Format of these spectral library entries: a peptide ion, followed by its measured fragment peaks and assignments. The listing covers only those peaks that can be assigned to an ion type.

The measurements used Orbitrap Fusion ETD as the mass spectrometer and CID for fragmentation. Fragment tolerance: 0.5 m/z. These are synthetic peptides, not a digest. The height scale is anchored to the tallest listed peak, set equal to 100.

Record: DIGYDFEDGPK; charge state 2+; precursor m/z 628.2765
- 1028.28 = 28 <y9 M+1>
- 1027.35 = 100 <y9>
- 971.36 = 3 <y8 M+1>
- 970.35 = 12 <y8>
- 956.38 = 1 <b8 M+1>
- 955.27 = 2 <b8>
- 840.33 = 2 <b7>
- 808.33 = 11 <y7 M+1>
- 807.32 = 47 <y7>
- 711.28 = 3 <b6>
- 692.33 = 12 <y6>
- 619.27 = 22 <parent-18^2>
- 570.83 = 4 <y10^2>
- 565.10 = 1 <b5 M+1>
- 564.17 = 7 <b5>
- 545.20 = 5 <y5>
- 514.23 = 10 <y9^2>
- 450.15 = 1 <b4 M+1>
- 449.15 = 11 <b4>
- 421.14 = 9 <a4>
- 416.19 = 3 <y4>
- 404.14 = 3 <y7^2>
- 301.14 = 3 <y3>
- 286.09 = 8 <b3>
- 229.07 = 15 <b2>
- 201.09 = 24 <a2>
Confidence in the match: 0.99

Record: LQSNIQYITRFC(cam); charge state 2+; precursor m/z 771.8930
- 1301.61 = 8 <y10>
- 1217.58 = 8 <b10>
- 1100.57 = 6 <y8>
- 988.50 = 5 <y7 M+1>
- 987.40 = 12 <y7>
- 960.54 = 6 <b8>
- 859.46 = 8 <y6>
- 762.61 = 100 <parent-18^2>
- 715.28 = 19 <y11^2>
- 697.45 = 6 <y5 M+1>
- 696.40 = 14 <y5>
- 667.42 = 6 <b6-17>
- 666.44 = 6 <b6-18>
- 583.25 = 14 <y4>
- 538.29 = 9 <b5-18>
- 482.28 = 7 <y3>
Confidence in the match: 0.99

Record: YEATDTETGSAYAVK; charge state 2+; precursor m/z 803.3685
- 1459.54 = 13 <b14>
- 1441.56 = 8 <b14-18>
- 1360.51 = 7 <b13>
- 1342.49 = 7 <b13-18>
- 1314.55 = 9 <y13 M+1>
- 1313.54 = 37 <y13>
- 1289.44 = 9 <b12>
- 1243.52 = 7 <y12 M+1>
- 1242.53 = 25 <y12>
- 1142.47 = 7 <y11 M+1>
- 1141.47 = 29 <y11>
- 1027.45 = 13 <y10 M+1>
- 1026.43 = 31 <y10>
- 926.37 = 9 <y9 M+1>
- 925.40 = 24 <y9>
- 911.35 = 8 <b8>
- 893.34 = 10 <b8-18>
- 796.42 = 29 <y8>
- 794.13 = 100 <parent-18^2>
- 792.28 = 7 <b7-18>
- 696.31 = 14 <y7 M+1>
- 695.41 = 33 <y7>
- 681.15 = 13 <b6>
- 678.33 = 18 <y7-17>
- 657.29 = 15 <y13^2>
- 639.33 = 9 <y6 M+1>
- 638.28 = 17 <y6>
- 580.25 = 11 <b5>
- 551.24 = 10 <y5>
- 480.23 = 11 <y4>
- 465.27 = 7 <b4>
- 447.25 = 6 <b4-18>
- 364.21 = 9 <b3>
- 317.27 = 9 <y3>
- 293.02 = 16 <b2>
- 265.06 = 8 <a2>
Confidence in the match: 0.99

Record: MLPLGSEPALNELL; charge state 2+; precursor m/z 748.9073
- 1252.57 = 46 <b12 or y12>
- 1123.49 = 11 <b11>
- 1043.51 = 23 <y10 M+1>
- 1042.52 = 48 <y10>
- 1010.51 = 37 <b10 M+1>
- 1009.50 = 63 <b10>
- 899.44 = 19 <y8 M+1>
- 898.43 = 30 <y8>
- 896.44 = 9 <b9>
- 770.47 = 33 <y7 M+1>
- 769.45 = 98 <y7>
- 739.84 = 56 <parent-18^2>
- 729.32 = 42 <b7 M+1>
- 728.28 = 100 <b7>
- 710.31 = 12 <b7-18>
- 601.24 = 15 <y5>
- 600.30 = 14 <b6 M+1>
- 599.34 = 34 <b6>
- 489.20 = 13 <y4 M+1>
- 488.21 = 32 <y4>
- 455.14 = 16 <b4>
- 427.20 = 13 <a4>
Confidence in the match: 0.98

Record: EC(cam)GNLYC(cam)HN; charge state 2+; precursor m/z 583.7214
- 877.29 = 6 <y7>
- 719.29 = 7 <b6-18>
- 706.29 = 8 <y5>
- 593.17 = 21 <y4>
- 574.52 = 100 <parent-18^2>
- 557.30 = 13 <b5-18 M+1>
- 556.24 = 42 <b5-18>
- 443.16 = 7 <b4-18>
- 430.12 = 17 <y3>
- 270.04 = 5 <y2>
Confidence in the match: 0.99